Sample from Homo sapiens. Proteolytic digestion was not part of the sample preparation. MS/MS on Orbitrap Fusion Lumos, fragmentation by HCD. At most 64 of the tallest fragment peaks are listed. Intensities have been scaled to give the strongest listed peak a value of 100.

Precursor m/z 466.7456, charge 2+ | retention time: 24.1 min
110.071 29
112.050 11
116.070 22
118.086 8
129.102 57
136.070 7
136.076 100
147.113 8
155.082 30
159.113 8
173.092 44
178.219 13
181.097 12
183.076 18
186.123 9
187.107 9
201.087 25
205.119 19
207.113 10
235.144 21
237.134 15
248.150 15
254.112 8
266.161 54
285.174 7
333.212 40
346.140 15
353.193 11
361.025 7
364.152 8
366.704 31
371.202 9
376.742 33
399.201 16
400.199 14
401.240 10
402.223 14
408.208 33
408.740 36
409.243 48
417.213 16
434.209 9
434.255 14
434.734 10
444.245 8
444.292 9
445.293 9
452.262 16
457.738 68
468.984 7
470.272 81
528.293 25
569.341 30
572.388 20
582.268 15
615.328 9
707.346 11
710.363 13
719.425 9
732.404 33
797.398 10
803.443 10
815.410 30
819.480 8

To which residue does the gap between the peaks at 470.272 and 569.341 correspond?
gap=99.069; residue=valine (V); residue mass=99.068

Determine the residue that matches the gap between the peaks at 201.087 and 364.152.
With a residue mass of 163.063, tyrosine (Y) matches the gap of 163.065.

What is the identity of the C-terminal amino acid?
Valine (V)

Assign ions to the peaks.
y1 +V: 118.086
y2 +S: 205.119
y3 +K: 333.212
y4 +H: 470.272
y5 +V: 569.341
y5 2+: 285.174
y6 +Y: 732.404
y6 2+: 366.704
y7 +A: 803.443
y7 2+: 402.223
b2 +EA: 201.087
b3 +Y: 364.152
b7: 815.410
b7 2+: 408.208
y2-H2O: 187.107
y4-H2O: 452.262
b2-H2O: 183.076
b3-H2O: 346.140
b5-H2O: 582.268
b6-H2O: 710.363
b7-H2O: 797.398
b7-H2O 2+: 399.201
a2: 173.092
parent-H2O 2+: 457.738
VH internal: 237.134
HK internal: 266.161
HKS internal: 353.193
YVH internal: 400.199
YVHK internal: 528.293
immonium H: 110.071
immonium Y: 136.076

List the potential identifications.
EAYVHKSV
Confidence: 99%
Other candidates: n/a

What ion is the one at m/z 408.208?
That peak, m/z 408.208, is b7 2+: the first 7 residues (EAYVHKS), charge 2+.

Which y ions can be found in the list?
y1, y2, y3, y4, y5, y6 and y7.

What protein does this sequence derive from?
Protein mago nashi homolog 2 (MAGOHB, Q96A72), residues 51 to 58 (shared; other genes: 1).